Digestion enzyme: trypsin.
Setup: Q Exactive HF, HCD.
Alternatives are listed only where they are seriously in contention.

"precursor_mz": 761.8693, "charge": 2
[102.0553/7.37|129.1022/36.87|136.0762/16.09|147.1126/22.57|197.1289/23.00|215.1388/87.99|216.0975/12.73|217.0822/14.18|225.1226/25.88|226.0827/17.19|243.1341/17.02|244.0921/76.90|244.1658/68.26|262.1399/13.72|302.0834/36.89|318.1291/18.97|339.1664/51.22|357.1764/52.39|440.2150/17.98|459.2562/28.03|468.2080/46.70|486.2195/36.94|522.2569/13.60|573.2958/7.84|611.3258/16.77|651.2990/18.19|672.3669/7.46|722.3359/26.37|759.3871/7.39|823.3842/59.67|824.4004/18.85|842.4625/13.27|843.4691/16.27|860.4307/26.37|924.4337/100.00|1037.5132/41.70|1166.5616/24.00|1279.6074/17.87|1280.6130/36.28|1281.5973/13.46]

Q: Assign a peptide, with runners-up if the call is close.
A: EINELTTAEM[Oxidation]LDK
Certainty: 0.99

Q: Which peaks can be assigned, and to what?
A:
y1 147.1126
y2 262.1399
y4 522.2569
y5 651.2990
y6 722.3359
y7 823.3842
y8 924.4337
y9 1037.5132
y10 1166.5616
y11 1280.6130
b2 243.1341
b3 357.1764
b4 486.2195
y1-H2O 129.1022
y7-CH4SO 759.3871
y8-CH4SO 860.4307
b2-H2O 225.1226
b3-H2O 339.1664
b4-H2O 468.2080
a1 102.0553
a2 215.1388
internal-NE-CO 216.0975
internal-NE-H2O 226.0827
internal-NE 244.0921

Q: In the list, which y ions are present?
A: y1, y2, y4, y5, y6, y7, y8, y9, y10 and y11.

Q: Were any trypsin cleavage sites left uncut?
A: Zero missed sites.

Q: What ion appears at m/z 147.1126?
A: The peak at m/z 147.1126 is the ion y1, which here means the last residue (K), charge 1+.